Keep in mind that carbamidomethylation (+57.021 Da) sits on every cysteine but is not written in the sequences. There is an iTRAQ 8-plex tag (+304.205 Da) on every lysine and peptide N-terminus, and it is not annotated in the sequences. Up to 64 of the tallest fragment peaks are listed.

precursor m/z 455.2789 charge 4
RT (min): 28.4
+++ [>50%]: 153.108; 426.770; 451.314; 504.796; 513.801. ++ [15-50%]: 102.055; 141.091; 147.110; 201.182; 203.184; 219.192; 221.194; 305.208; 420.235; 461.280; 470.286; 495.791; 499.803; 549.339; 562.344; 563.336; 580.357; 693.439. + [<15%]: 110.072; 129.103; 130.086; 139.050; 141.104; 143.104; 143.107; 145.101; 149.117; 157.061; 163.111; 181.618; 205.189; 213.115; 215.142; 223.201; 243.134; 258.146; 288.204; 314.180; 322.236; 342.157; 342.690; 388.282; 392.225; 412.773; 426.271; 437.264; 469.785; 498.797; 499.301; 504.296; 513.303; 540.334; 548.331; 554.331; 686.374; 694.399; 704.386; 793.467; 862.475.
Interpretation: DKSSVLEK
Match confidence: 99%
Other candidates: none close
PTMs: only the fixed ones | Formula: C59[13C]21H140N19[15N]3O24 | Calculated monoisotopic mass: 1817.1026 Da | Precursor error: -8.9 ppm | Explained intensity: 46% | Protein match: C1q domain-containing protein (LOC102191308, A0A452G8K0) | Species: Capra hircus | Precursor neutral mass: 1817.086 Da | Order taken from the database: none
Peak assignments:
  451.314 y1
  580.357 y2
  693.439 y3
  420.235 b1
  426.770 b2++
  470.286 b3++
  513.801 b4++
  563.336 b5++
  562.344 y2-H2O
  461.280 b3-H2O++
  504.796 b4-H2O++
  554.331 b5-H2O++
  243.134 internal-LE
  102.055 immonium E
  305.208 cleaved tag

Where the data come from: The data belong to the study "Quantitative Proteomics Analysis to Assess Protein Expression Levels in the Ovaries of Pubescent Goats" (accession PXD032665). Source species: Capra hircus. Conditions of this sample: strain: Anhui white goat; material: ovary; itraq mix: prepubertal and pubertal ovaries. Proteins were subjected to digestion with trypsin. Acquisition instrument: Q Exactive HF.